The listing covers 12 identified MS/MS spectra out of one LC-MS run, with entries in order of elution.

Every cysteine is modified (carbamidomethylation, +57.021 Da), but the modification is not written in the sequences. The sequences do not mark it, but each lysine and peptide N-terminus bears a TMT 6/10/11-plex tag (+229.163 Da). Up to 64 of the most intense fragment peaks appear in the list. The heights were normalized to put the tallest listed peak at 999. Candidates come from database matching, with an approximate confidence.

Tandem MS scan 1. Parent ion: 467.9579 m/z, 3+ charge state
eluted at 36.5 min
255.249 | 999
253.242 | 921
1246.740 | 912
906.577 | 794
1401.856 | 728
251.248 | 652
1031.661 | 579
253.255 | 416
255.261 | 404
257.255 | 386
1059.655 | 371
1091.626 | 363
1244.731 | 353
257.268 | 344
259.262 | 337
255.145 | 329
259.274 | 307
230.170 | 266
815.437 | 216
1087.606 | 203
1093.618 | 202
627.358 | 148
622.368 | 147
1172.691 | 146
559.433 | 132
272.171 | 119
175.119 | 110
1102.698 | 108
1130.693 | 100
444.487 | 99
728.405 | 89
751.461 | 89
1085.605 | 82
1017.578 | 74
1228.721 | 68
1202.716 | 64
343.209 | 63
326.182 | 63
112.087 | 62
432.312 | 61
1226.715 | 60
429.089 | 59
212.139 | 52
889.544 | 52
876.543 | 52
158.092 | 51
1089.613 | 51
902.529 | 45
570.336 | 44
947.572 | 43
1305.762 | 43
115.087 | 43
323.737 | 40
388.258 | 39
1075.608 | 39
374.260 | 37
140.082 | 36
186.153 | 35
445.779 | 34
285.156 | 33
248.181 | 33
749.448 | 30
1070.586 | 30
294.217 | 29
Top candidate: KSTGQLGPR [0.90]
Chemical formula: C55[13C]8H110N16[15N]2O17; Explained intensity: 20%; Bonds covered: 6 of 8; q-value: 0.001; Order not fixed by the main ion series: Q5-G7
Fragment ions: {"imm R-NH3": 112.087, "y1-NH3": 158.092, "y1": 175.119, "cleaved tag": 230.170, "y2-NH3": 255.145, "y2": 272.171, "b1(2+)": 294.217, "b3(2+)": 388.258, "a1": 559.433, "y5": 570.336, "y6": 627.358, "y7": 728.405, "y8": 815.437, "a7": 1102.698, "b7": 1130.693, "precursor": 1401.856}

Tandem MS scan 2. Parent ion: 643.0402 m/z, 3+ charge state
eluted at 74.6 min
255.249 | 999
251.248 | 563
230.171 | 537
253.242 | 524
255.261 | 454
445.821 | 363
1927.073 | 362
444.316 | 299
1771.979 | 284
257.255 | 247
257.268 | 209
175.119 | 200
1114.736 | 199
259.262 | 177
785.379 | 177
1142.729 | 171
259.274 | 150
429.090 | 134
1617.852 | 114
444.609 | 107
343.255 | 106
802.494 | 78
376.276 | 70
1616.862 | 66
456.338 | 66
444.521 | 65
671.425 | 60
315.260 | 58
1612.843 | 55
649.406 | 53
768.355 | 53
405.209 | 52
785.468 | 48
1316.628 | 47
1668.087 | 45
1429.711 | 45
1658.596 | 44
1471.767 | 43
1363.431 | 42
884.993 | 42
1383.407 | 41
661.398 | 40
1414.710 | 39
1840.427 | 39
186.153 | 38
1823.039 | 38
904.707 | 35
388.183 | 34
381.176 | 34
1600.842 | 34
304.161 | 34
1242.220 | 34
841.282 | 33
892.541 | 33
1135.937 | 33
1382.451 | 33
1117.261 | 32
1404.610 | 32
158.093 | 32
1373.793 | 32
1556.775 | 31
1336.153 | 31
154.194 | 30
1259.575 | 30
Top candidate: LLSQNKPGPETER [0.90]
Chemical formula: C78[13C]8H145N21[15N]2O26; Explained intensity: 23%; Bonds covered: 8 of 12; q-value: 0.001; Order not fixed by the main ion series: S3-Q4, P7-E10
Fragment ions: {"y1-NH3": 158.093, "y1": 175.119, "cleaved tag": 230.171, "y2": 304.161, "a1": 315.260, "b1": 343.255, "y3-NH3": 388.183, "y3": 405.209, "b2": 456.338, "b4": 671.425, "y7-NH3": 768.355, "y7": 785.379, "b5": 785.468, "a6": 1114.736, "b6": 1142.729, "y11": 1471.767}

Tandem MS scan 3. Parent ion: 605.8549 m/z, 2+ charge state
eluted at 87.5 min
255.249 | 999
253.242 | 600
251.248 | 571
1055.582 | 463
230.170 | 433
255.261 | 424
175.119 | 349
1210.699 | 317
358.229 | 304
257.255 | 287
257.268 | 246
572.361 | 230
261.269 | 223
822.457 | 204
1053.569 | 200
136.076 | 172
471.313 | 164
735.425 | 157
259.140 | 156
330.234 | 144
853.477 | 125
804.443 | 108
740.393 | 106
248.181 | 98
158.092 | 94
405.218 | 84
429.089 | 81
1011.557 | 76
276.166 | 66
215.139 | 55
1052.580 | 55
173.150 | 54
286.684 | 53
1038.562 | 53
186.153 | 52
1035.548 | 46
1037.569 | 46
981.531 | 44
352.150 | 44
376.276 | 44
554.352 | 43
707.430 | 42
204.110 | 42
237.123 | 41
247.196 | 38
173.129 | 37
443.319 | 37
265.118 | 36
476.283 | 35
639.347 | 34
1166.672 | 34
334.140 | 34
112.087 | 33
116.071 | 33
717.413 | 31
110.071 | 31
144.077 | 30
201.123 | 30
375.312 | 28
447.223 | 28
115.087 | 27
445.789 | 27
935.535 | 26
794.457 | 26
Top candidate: QITYSLTR [0.99]
Chemical formula: C51[13C]4H92N13[15N]O16; Explained intensity: 40%; Bonds covered: 7 of 7; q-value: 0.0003; Order not fixed by the main ion series: none
Fragment ions: {"imm R-NH3": 112.087, "imm Y": 136.076, "y1-NH3": 158.092, "y1": 175.119, "cleaved tag": 230.170, "y2-NH3": 259.140, "y2": 276.166, "a1": 330.234, "internal TYS-H2O": 334.140, "internal TYS": 352.150, "b1": 358.229, "a2": 443.319, "b2": 471.313, "y4": 476.283, "b3-H2O": 554.352, "b3": 572.361, "y5": 639.347, "a4": 707.430, "b4-H2O": 717.413, "b4": 735.425, "y6": 740.393, "a5": 794.457, "b5-H2O": 804.443, "b5": 822.457, "y7": 853.477, "b6": 935.535, "precursor": 1210.699}

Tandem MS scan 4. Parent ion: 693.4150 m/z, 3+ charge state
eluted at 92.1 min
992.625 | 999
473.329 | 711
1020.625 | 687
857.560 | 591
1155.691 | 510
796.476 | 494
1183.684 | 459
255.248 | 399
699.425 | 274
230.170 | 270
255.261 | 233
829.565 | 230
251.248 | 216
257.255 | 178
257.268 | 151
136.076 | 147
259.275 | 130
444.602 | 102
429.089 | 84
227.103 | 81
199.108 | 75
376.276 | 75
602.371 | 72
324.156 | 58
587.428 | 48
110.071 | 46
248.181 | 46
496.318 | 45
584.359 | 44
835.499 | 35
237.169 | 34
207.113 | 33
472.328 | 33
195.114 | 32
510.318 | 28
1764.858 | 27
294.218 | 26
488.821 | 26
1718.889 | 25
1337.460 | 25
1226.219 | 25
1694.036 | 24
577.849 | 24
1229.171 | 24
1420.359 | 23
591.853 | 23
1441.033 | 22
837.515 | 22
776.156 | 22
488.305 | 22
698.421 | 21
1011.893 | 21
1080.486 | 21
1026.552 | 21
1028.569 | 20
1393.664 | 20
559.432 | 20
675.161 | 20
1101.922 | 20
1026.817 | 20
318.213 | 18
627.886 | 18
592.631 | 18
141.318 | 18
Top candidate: KVGNYYVPPEPK [0.99]
Chemical formula: C90[13C]12H159N18[15N]3O24; Explained intensity: 72%; Bonds covered: 9 of 11; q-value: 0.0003; Order not fixed by the main ion series: V2-N4
Fragment ions: {"imm Y": 136.076, "internal PP": 195.114, "internal PE-CO": 199.108, "internal PE": 227.103, "cleaved tag": 230.170, "y2(2+)": 237.169, "b1(2+)": 294.218, "internal PPE": 324.156, "y1": 376.276, "y2": 473.329, "a1": 559.432, "y3-H2O": 584.359, "b1": 587.428, "y3": 602.371, "y4": 699.425, "y5": 796.476, "a4": 829.565, "b4": 857.560, "a5": 992.625, "b5": 1020.625, "a6": 1155.691, "b6": 1183.684}

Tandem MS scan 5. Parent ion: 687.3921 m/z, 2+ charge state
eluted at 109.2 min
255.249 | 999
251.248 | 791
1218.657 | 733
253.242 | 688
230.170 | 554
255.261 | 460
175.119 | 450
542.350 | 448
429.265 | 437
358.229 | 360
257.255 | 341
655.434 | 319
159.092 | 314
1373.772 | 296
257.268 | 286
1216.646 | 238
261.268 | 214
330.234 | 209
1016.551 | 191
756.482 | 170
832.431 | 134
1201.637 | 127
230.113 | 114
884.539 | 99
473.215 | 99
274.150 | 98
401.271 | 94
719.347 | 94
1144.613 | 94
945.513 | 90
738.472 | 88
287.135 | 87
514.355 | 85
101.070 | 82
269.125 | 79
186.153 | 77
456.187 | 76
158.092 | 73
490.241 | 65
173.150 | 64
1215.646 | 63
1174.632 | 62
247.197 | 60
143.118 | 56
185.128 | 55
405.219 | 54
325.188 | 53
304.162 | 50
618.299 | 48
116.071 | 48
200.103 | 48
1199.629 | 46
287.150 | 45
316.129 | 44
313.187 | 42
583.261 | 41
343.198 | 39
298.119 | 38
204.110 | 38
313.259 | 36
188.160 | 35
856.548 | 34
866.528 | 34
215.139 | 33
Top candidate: QAILTQWER [0.99]
Chemical formula: C59[13C]4H101N16[15N]O17; Explained intensity: 45%; Bonds covered: 8 of 8; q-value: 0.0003; Order not fixed by the main ion series: none
Fragment ions: {"imm Q": 101.070, "y1-NH3": 158.092, "imm W": 159.092, "y1": 175.119, "cleaved tag": 230.170, "y2-NH3": 287.135, "y2": 304.162, "internal LTQ-H2O": 325.188, "a1": 330.234, "internal LTQ": 343.198, "b1": 358.229, "a2": 401.271, "b2": 429.265, "y3-NH3": 473.215, "y3": 490.241, "a3": 514.355, "b3": 542.350, "y4": 618.299, "b4": 655.434, "y5": 719.347, "b5-H2O": 738.472, "b5": 756.482, "y6": 832.431, "a6": 856.548, "b6-H2O": 866.528, "b6": 884.539, "y7": 945.513, "y8": 1016.551, "precursor": 1373.772}

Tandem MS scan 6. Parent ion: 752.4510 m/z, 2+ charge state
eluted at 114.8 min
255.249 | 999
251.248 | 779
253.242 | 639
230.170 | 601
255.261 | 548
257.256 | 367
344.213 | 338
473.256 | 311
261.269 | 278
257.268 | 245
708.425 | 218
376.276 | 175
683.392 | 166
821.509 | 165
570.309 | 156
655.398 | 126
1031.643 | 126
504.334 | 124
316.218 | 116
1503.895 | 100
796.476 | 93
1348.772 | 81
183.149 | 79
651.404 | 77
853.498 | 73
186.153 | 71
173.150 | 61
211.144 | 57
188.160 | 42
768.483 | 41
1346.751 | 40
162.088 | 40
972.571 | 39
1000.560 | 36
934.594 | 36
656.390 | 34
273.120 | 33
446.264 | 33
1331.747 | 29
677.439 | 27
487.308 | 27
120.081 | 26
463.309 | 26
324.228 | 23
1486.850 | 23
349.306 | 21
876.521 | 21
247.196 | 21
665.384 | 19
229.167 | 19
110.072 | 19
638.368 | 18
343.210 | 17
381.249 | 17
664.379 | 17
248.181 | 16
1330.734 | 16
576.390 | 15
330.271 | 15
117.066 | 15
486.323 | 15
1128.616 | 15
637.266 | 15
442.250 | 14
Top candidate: NEPILGFQK [0.99]
Chemical formula: C64[13C]8H116N14[15N]2O18; Explained intensity: 40%; Bonds covered: 8 of 8; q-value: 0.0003; Order not fixed by the main ion series: none
Fragment ions: {"imm F": 120.081, "cleaved tag": 230.170, "a1": 316.218, "internal PIL": 324.228, "b1": 344.213, "y1": 376.276, "internal PILG": 381.249, "b2": 473.256, "y2-H2O": 486.323, "y2-NH3": 487.308, "y2": 504.334, "b3": 570.309, "y3": 651.404, "a4": 655.398, "b4-H2O": 665.384, "b4": 683.392, "y4": 708.425, "a5": 768.483, "b5": 796.476, "y5": 821.509, "b6": 853.498, "y6": 934.594, "a7": 972.571, "b7": 1000.560, "y7": 1031.643, "b8": 1128.616, "precursor": 1503.895}

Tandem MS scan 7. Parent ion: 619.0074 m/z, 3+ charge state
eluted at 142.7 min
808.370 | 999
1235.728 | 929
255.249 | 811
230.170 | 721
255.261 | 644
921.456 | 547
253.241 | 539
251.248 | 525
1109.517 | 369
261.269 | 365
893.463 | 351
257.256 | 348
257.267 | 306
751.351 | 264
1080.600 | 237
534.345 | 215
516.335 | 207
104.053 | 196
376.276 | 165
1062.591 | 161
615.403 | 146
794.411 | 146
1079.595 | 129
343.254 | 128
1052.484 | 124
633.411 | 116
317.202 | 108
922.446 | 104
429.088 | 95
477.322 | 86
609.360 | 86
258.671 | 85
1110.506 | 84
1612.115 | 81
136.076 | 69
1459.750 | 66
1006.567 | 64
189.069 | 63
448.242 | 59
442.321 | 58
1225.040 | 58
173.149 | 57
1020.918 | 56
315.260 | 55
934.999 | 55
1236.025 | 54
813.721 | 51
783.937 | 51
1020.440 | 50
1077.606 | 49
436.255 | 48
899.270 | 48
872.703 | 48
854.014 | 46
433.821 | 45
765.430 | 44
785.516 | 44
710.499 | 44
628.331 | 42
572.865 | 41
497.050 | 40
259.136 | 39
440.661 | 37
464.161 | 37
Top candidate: SMSTDGLMGLVGTK [0.99]
Chemical formula: C73[13C]8H141N17[15N]2O25S2; Explained intensity: 40%; Bonds covered: 11 of 13; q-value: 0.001; Order not fixed by the main ion series: S3-D5
Fragment ions: {"imm M": 104.053, "cleaved tag": 230.170, "y3-H2O(2+)": 258.671, "b1": 317.202, "y1": 376.276, "b2": 448.242, "y2": 477.322, "y3-H2O": 516.335, "y3": 534.345, "y4-H2O": 615.403, "y4": 633.411, "b5": 751.351, "b6": 808.370, "a7": 893.463, "b7": 921.456, "b8": 1052.484, "b9": 1109.517}

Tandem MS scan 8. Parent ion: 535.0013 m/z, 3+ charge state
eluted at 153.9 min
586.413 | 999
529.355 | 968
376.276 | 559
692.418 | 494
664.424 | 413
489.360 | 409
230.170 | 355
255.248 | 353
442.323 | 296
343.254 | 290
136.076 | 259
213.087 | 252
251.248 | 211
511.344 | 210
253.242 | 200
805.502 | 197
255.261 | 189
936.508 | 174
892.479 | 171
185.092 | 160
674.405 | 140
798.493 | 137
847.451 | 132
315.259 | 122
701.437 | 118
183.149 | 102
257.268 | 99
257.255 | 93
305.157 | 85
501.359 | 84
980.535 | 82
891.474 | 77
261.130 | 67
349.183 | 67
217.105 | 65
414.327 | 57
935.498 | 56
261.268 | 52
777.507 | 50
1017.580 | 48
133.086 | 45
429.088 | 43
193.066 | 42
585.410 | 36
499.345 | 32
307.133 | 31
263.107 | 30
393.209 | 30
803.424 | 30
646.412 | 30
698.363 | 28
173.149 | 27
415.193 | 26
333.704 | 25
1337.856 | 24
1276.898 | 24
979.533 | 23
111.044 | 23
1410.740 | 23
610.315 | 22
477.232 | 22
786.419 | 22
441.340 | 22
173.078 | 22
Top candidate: LVSYLPDPLK [0.99]
Chemical formula: C71[13C]8H129N13[15N]2O19; Explained intensity: 69%; Bonds covered: 9 of 9; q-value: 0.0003; Order not fixed by the main ion series: none
Fragment ions: {"imm Y": 136.076, "internal PD-CO": 185.092, "internal PD": 213.087, "cleaved tag": 230.170, "a1": 315.259, "b1": 343.254, "y1": 376.276, "a2": 414.327, "b2": 442.323, "y2": 489.360, "a3": 501.359, "b3-H2O": 511.344, "b3": 529.355, "y3": 586.413, "a4": 664.424, "b4-H2O": 674.405, "b4": 692.418, "y4": 701.437, "a5": 777.507, "y5": 798.493, "b5": 805.502, "b7": 1017.580}

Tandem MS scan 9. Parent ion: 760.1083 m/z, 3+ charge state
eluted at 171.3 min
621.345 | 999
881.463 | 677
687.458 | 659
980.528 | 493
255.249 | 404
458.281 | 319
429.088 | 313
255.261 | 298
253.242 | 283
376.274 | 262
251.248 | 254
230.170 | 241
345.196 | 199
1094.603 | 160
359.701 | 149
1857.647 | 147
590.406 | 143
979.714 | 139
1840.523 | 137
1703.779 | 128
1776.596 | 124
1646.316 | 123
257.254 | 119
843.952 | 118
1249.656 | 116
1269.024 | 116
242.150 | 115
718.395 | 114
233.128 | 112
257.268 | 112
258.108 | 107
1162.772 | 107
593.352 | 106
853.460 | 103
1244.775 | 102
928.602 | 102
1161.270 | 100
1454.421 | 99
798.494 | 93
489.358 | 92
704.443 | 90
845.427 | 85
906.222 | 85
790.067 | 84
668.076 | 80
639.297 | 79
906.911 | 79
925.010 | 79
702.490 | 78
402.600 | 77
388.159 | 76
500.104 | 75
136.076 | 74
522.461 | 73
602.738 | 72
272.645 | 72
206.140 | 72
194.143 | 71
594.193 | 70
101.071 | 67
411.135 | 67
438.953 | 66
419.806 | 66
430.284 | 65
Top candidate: DIYPYVIQELQPTLK [0.99]
Chemical formula: C102[13C]8H174N20[15N]2O29; Explained intensity: 48%; Bonds covered: 12 of 14; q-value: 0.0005; Order not fixed by the main ion series: Q8-E9, L10-Q11
Fragment ions: {"imm Q": 101.071, "imm Y": 136.076, "cleaved tag": 230.170, "internal IQ": 242.150, "internal QE": 258.108, "b1": 345.196, "y1": 376.274, "a2": 430.284, "b2": 458.281, "y2": 489.358, "y3": 590.406, "y8(2+)": 593.352, "b3": 621.345, "y4": 687.458, "b4": 718.395, "y5-NH3": 798.494, "a5": 853.460, "b5": 881.463, "y6": 928.602, "b6": 980.528}

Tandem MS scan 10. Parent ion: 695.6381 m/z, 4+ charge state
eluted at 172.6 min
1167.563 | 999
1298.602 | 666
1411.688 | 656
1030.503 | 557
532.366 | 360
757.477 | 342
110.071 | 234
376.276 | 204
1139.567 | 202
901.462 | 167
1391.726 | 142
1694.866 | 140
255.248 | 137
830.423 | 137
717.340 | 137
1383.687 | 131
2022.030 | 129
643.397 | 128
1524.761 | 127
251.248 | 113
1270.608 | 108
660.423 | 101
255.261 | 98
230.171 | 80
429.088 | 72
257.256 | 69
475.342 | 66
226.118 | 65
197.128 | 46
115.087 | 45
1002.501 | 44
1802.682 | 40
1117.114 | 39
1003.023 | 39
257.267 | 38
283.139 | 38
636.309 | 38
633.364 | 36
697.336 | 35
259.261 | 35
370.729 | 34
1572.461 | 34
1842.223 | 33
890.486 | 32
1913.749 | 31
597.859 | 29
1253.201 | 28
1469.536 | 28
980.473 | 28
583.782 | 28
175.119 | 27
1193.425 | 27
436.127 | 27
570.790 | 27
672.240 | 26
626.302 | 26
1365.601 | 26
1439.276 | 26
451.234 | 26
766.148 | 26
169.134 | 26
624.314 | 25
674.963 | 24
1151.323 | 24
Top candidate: DEGWLAEHMLILGITNPQGVK [0.99]
Chemical formula: C120[13C]8H205N29[15N]2O35S; Explained intensity: 77%; Bonds covered: 14 of 20; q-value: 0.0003; Order not fixed by the main ion series: D1-W4, L12-G13, I14-N16
Fragment ions: {"imm H": 110.071, "internal PQ": 226.118, "cleaved tag": 230.171, "internal PQG": 283.139, "y5-NH3(2+)": 370.729, "y1": 376.276, "y2": 475.342, "y3": 532.366, "y4-NH3": 643.397, "y4": 660.423, "b10-H2O(2+)": 697.336, "b4": 717.340, "y5": 757.477, "b5": 830.423, "b6": 901.462, "b16-H2O(2+)": 1003.023, "b7": 1030.503, "a8": 1139.567, "b8": 1167.563, "a9": 1270.608, "b9": 1298.602, "a10": 1383.687, "b10": 1411.688, "b11": 1524.761, "b13": 1694.866}

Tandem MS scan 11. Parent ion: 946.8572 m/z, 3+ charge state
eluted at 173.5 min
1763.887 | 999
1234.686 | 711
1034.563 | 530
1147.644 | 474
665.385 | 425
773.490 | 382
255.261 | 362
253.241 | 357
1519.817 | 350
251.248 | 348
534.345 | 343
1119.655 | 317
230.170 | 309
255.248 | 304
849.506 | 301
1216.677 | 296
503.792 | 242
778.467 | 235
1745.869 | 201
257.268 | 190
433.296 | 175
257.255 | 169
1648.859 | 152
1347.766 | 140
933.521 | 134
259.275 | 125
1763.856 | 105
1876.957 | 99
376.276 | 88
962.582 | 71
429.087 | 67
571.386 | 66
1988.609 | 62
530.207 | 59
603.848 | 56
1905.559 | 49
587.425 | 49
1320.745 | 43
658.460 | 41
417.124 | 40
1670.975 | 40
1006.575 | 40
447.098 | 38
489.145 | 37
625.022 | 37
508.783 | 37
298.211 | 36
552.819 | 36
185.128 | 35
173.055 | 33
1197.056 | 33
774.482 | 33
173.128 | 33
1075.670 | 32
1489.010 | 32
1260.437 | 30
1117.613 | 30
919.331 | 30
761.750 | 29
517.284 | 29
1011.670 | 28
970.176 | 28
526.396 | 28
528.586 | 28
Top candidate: KADCTLSIGDEDLLALMTGK [0.99]
Chemical formula: C114[13C]12H215N26[15N]3O39S2; Explained intensity: 69%; Bonds covered: 18 of 19; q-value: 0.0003; Order not fixed by the main ion series: G9-D10
Fragment ions: {"internal GD": 173.055, "internal LA": 185.128, "cleaved tag": 230.170, "internal LLA": 298.211, "y1": 376.276, "internal GDED": 417.124, "y2": 433.296, "b5-H2O(2+)": 508.783, "y3": 534.345, "b1": 587.425, "b2": 658.460, "y4": 665.385, "b3": 773.490, "y5": 778.467, "y6": 849.506, "b4": 933.521, "y7": 962.582, "a5": 1006.575, "b5": 1034.563, "y8": 1075.670, "a6": 1119.655, "b6": 1147.644, "b7-H2O": 1216.677, "b7": 1234.686, "b8": 1347.766, "b10": 1519.817, "b11": 1648.859, "b12-H2O": 1745.869, "b12": 1763.887, "b13": 1876.957}

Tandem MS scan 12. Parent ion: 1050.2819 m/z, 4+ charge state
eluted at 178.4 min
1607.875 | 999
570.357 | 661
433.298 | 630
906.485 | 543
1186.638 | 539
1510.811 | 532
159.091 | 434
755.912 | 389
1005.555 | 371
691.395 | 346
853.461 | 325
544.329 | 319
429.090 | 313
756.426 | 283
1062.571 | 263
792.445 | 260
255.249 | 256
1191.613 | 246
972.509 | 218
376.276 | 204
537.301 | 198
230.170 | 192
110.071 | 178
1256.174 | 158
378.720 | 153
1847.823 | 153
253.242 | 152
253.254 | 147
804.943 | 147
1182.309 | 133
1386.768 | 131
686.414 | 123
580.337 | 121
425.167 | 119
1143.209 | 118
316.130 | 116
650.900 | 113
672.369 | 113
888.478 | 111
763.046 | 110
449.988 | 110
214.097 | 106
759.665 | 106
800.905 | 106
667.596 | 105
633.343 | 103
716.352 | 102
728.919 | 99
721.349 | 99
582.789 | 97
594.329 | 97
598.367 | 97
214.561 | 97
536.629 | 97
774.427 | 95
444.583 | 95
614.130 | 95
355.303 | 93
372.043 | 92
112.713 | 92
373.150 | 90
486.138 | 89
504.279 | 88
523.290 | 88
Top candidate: NTVFTNVGETSDGGVWWEGLDPPPAGVTLTDWHGK [0.90]
Chemical formula: C185[13C]8H283N45[15N]2O58; Explained intensity: 66%; Bonds covered: 15 of 34; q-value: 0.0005; Order not fixed by the main ion series: N1-V3, T10-P22, P24-V27, T28-L29, T30-D31
Fragment ions: {"imm H": 110.071, "imm W": 159.091, "cleaved tag": 230.170, "internal WE": 316.130, "internal WEG": 373.150, "y1": 376.276, "y4(2+)": 378.720, "y2": 433.298, "y12(3+)": 504.279, "internal PPAGVT": 523.290, "y13(3+)": 536.629, "b3": 544.329, "y3": 570.357, "b4": 691.395, "y12(2+)": 755.912, "y4": 756.426, "b5-H2O": 774.427, "b5": 792.445, "y5-H2O": 853.461, "b6-H2O": 888.478, "b6": 906.485, "y6": 972.509, "b7": 1005.555, "b8": 1062.571, "y8": 1186.638, "b9": 1191.613, "y12": 1510.811, "y13": 1607.875}

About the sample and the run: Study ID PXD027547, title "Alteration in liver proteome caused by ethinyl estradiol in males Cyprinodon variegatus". The sample material stems from Cyprinodon variegatus. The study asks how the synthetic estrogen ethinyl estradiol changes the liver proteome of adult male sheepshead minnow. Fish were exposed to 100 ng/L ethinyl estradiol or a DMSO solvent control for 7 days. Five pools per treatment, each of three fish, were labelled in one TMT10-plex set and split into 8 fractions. Sample details: run type: fraction series; material: liver; sex: male; TMT mix: 5 ethinyl estradiol 100 ng/L pools and 5 solvent control (DMSO) pools; time: 7 days exposure. The digest was prepared with trypsin. Spectrometer: LTQ Orbitrap Elite.